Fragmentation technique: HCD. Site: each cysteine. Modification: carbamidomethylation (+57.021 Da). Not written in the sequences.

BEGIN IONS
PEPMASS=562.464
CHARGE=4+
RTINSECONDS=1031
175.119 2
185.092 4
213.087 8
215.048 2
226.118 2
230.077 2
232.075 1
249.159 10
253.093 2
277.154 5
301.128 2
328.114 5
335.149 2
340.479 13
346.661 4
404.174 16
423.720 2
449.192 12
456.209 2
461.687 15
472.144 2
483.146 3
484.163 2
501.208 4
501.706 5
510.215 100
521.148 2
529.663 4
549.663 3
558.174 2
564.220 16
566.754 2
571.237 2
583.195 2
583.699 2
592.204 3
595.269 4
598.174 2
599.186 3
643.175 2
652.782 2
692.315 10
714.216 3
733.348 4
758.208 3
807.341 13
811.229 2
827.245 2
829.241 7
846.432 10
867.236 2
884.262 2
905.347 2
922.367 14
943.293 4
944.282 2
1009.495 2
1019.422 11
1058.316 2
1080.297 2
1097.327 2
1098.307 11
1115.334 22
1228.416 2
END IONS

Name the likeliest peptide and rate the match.
ACDHDDDNDGIPDDKDNCR
Chance of being right: 99%
Close rivals: none found

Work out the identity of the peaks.
510.215,y(8)++
1115.334,b(10)+
404.174,y(6)++
564.220,y(4)+
461.687,y(7)++
922.367,y(7)+
340.479,y(8)+++
807.341,y(6)+
449.192,y(3)+
1019.422,y(8)+
1098.307,b(10)-NH3+
692.315,y(5)+
213.087,int PD
829.241,b(7)+
501.706,y(8)-NH3++
328.114,int PDD
501.208,y(8)-H2O++
595.269,y(10)++
943.293,b(8)+
185.092,int PD-CO
346.661,y(5)++
529.663,b(9)++
549.663,b(10)-NH3++
714.216,b(6)+
599.186,b(5)+
483.146,int DHDD
335.149,y(2)+
1097.327,b(10)-H2O+
175.119,y(1)+
652.782,y(11)++
558.174,b(10)++
1058.316,b(9)+
1228.416,b(11)+
472.144,b(8)++
253.093,int DH
456.209,int PDDK
811.229,b(7)-H2O+
521.148,b(9)-NH3++
571.237,int PDDKD
230.077,int DN
566.754,y(9)++
905.347,y(7)-NH3+
484.163,b(4)+
232.075,b(2)+